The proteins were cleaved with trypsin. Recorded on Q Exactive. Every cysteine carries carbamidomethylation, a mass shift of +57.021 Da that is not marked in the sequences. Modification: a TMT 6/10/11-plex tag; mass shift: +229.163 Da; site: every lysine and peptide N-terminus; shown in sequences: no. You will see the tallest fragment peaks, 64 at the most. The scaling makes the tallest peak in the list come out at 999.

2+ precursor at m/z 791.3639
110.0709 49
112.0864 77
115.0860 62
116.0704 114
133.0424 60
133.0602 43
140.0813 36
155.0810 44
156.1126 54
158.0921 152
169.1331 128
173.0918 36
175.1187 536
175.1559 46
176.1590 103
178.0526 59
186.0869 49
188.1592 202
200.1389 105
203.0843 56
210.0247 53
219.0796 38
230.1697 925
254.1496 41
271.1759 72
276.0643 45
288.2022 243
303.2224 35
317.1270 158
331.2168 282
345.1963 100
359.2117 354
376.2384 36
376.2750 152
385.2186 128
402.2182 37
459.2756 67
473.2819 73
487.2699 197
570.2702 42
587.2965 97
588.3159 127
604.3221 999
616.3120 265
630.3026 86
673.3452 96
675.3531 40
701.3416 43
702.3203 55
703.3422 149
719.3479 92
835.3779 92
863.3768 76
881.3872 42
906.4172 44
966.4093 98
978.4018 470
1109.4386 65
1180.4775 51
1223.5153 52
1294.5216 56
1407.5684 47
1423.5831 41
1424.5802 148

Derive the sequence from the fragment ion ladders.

The 2+ precursor at m/z 791.3639 corresponds to a neutral mass of 1580.713 Da.

y series, reading in from the C-terminus, initial value water plus a proton (19.018):
y1 175.1187: +156.1009 = R
y2 288.2022: +113.0835 = L/I
y4 473.2819: +185.0797 = a gap, perhaps A + N, or G + Q
y5 604.3221: +131.0402 = M
y6 719.3479: +115.0258 = possibly D
y8 966.4093: +247.0614 = a gap, perhaps C(+57.02) + S
y10 1223.5153: +257.1060 = a gap, perhaps A + W, or E + Q
Final y -> MH+: 358.21 = E with the terminal +229.16

Reading from the N-terminal end, the b series starts at a proton (1.007):
b1 359.2117: +358.2044 = E with the terminal +229.16
b2 487.2699: +128.0582 = Q
b3 616.3120: +129.0421 = E
b4 703.3422: +87.0302 = S
b5 863.3768: +160.0346 = C(+57.02)
b6 978.4018: +115.0250 = possibly D
b7 1109.4386: +131.0368 = M
b8 1180.4775: +71.0389 = A
b9 1294.5216: +114.0441 = N
Remainder from the last b ion to MH+ minus water: 269.19 = a gap, perhaps L/I + R

Putting the steps together: EQESC[gap 115.0250]MANLR. This is not a full sequence. Each L may be isoleucine.

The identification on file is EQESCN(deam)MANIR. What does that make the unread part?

N(deam) weighs 115.027, for the gap of 115.0250.
The peptide's calculated mass is 1580.713 Da.

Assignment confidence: 0.99
Interpreted peaks: {"imm(R-NH3)": 112.0864, "imm(C(cam))": 133.0424, "y1-NH3": 158.0921, "y1": 175.1187, "internal-AN": 186.0869, "internal-MA": 203.0843, "whole tag": 230.1697, "y2-NH3": 271.1759, "internal-CN(deam)": 276.0643, "y2": 288.2022, "internal-MAN": 317.1270, "a1": 331.2168, "b1": 359.2117, "y3-NH3": 385.2186, "a2": 459.2756, "y4": 473.2819, "b2": 487.2699, "y5-NH3": 587.2965, "a3": 588.3159, "y5": 604.3221, "b3": 616.3120, "a4": 675.3531, "y6-NH3": 702.3203, "b4": 703.3422, "y6": 719.3479, "a5": 835.3779, "b5": 863.3768, "y8": 966.4093, "b6": 978.4018, "b7": 1109.4386, "b8": 1180.4775, "y10": 1223.5153, "b9": 1294.5216}